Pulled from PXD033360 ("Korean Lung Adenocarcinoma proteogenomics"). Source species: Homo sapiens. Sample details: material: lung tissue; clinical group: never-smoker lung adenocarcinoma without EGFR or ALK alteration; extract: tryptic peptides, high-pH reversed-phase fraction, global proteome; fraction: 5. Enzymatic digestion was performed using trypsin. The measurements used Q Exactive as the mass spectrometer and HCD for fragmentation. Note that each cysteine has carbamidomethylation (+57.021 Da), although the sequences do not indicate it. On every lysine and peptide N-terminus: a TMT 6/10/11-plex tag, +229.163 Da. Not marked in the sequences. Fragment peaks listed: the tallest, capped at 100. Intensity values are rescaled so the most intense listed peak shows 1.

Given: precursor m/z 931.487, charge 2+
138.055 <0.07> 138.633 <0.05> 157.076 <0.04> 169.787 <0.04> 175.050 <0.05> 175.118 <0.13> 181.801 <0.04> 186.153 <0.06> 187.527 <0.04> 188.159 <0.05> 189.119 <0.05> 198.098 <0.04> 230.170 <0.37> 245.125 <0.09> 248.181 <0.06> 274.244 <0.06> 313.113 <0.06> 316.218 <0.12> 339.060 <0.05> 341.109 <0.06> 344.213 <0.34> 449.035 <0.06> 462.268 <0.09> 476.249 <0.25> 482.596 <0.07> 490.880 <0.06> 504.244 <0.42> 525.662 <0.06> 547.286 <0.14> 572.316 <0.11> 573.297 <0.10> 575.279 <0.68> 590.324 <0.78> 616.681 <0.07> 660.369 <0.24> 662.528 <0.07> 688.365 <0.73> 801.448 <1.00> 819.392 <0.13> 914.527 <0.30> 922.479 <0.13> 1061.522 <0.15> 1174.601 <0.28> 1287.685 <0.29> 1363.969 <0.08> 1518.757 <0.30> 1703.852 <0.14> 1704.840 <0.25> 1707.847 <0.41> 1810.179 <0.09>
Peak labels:
ion	m/z
b(5)	801.45
y(5)	590.32
b(4)	688.37
b(3)	575.28
b(2)	504.24
whole tag	230.17
b(1)	344.21
b(6)	914.53
y(13)	1518.76
y(11)	1287.69
y(10)	1174.60
a(2)	476.25
a(4)	660.37
y(9)	1061.52
a(3)	547.29
y(7)	819.39
precursor-H2O 2+	922.48
y(1)	175.12
a(1)	316.22
y(5)-H2O	572.32
y(5)-NH3	573.30
y(2)-NH3	245.13
y(4)	462.27
Peptide: NCAILIENDQSISR
P(correct): 99%
Molecular formula: C74[13C]4H133N22[15N]O27S
Matched intensity: 76%
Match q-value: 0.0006
Protein match: Nibrin (NBN, O60934)
Protein positions: 30-43
Taxon: Homo sapiens
Precursor neutral mass: 1860.959 Da
Residues whose order the peaks leave open: N8-D9, S11-S13